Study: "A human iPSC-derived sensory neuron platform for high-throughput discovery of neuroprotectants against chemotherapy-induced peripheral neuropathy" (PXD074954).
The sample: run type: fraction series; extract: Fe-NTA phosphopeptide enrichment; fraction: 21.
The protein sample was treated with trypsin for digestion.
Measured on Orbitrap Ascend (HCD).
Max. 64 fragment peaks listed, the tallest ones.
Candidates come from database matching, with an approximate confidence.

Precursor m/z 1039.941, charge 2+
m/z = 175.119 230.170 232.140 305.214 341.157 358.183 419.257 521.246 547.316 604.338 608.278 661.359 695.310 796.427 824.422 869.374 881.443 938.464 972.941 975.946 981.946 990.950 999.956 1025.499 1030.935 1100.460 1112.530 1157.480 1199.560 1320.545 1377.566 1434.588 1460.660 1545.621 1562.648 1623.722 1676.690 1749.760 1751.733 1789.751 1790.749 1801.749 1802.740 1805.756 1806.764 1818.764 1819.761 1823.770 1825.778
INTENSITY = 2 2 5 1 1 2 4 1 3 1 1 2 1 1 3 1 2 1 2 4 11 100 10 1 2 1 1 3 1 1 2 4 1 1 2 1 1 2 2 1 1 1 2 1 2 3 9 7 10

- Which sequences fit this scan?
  {"[TMTpro]-NQGGYGGSSSSSSYGS[Phospho]GR": 0.99}

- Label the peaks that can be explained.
    175.119 y1
  232.140 y2
  305.214 intact tag
  358.183 y4-H3PO4
  419.257 b1
  521.246 y5-H3PO4
  547.316 b2
  604.338 b3
  608.278 y6-H3PO4
  661.359 b4
  695.310 y7-H3PO4
  796.427 a5
  824.422 b5
  869.374 y9-H3PO4
  881.443 b6
  938.464 b7
  990.950 precursor-H3PO4 2+
  1025.499 b8
  1030.935 precursor-H2O 2+
  1100.460 y12-H3PO4
  1112.530 b9
  1157.480 y13-H3PO4
  1199.560 b10
  1320.545 y14-H3PO4
  1377.566 y15-H3PO4
  1434.588 y16-H3PO4
  1460.660 b13
  1562.648 y17-H3PO4
  1623.722 b14
  1749.760 b16-H3PO4

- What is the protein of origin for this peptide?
  Heterogeneous nuclear ribonucleoprotein A1 (HNRNPA1, P09651), residues 353 to 370 (other genes whose proteins hold it: 1).